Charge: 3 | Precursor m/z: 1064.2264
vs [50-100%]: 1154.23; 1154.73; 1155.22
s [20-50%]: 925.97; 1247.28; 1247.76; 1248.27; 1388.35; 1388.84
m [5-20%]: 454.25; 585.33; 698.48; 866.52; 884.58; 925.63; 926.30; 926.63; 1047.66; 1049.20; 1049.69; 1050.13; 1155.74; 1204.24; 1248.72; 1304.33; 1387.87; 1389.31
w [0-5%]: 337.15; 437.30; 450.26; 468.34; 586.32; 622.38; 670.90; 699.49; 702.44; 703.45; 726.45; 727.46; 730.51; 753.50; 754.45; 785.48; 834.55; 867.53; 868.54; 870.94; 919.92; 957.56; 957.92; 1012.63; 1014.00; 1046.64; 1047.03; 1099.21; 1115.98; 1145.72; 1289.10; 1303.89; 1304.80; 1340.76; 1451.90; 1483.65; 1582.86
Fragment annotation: 585.33 is b6 | 586.32 is b6+i | 698.48 is b7 | 699.49 is b7+i | 726.45 is y8 | 727.46 is y8+i | 753.50 is b15-H2O²⁺ | 785.48 is b8 | 866.52 is b9-H2O | 867.53 is b9-H2O+i | 884.58 is b9 | 925.63 is y27³⁺ | 926.30 is b18²⁺ | 1049.20 is y20²⁺ | 1154.23 is y22²⁺ | 1247.28 is y24²⁺ | 1303.89 is y25²⁺ | 1340.76 is y13 | 1387.87 is y27²⁺
Peptide candidates:
1. DLGMPAISVPLPGQFLVDDRMIVPPAADGAK (confidence 90%)
Calculated mass: 3189.6566 Da
Explained intensity: 27%
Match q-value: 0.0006
From protein: Aconitate hydratase A (BAE27_13930, A0A1E7YSY6)
Residues: 414-444
Observed mass: 3189.657 Da

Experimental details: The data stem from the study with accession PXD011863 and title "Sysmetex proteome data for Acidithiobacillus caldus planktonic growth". This one is from Acidithiobacillus caldus. The sample: material: planktonic cells. The digest was prepared with trypsin. The peptides were measured on LTQ Orbitrap Elite. Fragment tolerance: 0.5 m/z.